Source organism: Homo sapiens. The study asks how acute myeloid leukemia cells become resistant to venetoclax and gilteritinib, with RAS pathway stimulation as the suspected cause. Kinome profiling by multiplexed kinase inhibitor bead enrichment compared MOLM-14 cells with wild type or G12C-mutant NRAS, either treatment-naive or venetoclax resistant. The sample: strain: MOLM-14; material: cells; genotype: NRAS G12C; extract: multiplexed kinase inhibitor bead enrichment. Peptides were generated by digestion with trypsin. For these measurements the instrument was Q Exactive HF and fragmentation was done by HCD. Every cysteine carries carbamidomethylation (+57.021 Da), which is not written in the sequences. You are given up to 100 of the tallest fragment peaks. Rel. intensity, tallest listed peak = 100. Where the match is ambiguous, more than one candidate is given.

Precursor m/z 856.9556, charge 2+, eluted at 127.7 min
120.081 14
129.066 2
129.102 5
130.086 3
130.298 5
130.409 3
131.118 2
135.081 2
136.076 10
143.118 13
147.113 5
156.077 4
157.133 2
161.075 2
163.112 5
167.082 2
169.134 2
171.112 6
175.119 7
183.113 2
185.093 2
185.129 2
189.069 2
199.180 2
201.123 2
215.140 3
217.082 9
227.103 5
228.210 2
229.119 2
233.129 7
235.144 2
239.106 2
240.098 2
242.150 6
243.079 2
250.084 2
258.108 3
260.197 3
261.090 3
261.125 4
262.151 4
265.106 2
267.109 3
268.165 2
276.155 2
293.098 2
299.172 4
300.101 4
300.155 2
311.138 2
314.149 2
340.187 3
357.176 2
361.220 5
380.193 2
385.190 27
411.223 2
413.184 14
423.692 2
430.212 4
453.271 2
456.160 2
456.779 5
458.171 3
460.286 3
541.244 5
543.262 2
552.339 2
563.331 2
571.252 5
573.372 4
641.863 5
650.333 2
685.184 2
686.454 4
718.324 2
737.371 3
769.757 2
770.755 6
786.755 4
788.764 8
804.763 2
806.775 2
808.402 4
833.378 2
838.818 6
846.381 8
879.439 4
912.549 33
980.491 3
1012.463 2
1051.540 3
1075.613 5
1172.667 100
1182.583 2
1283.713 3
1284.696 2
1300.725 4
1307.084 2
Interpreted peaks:
175.12,y1 +R
262.15,y2 +S
361.22,y3 +V
460.29,y4 +V
573.37,y5 +L
686.45,y6 +I
912.55,y8 +PE
456.78,y8²⁺
1075.61,y9 +Y
1172.67,y10 +P
1300.73,y11 +Q
243.08,b2 +[Gln->pyro-Glu]-QM
300.10,b3 +G
413.18,b4 +L
541.24,b5 +Q
641.86,y11-H2O²⁺
385.19,a4
143.12,internal-GL-CO
161.08,internal-MG-CO
171.11,internal-GL
189.07,internal-MG
227.10,internal-PE
233.13,internal-PY-CO
242.15,internal-LQ
261.13,internal-PY
299.17,internal-GLQ
340.19,internal-PEI
430.21,internal-MGLQ
453.27,internal-PEIL
552.34,internal-PEILV
136.08,Y immonium
Peptide: [Gln->pyro-Glu]-QMGLQPYPEILVVSR (99%)
Elemental formula: C78H125N19O22S | Precursor mass error: -0.0 ppm | Cleavages seen: 12 of 14 | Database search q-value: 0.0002 | From protein: Receptor-interacting serine/threonine-protein kinase 2 (RIPK2, O43353) | Protein positions: 514-528 | Organism: Homo sapiens | Stretches of unproven order: Q1-M2, P8-E9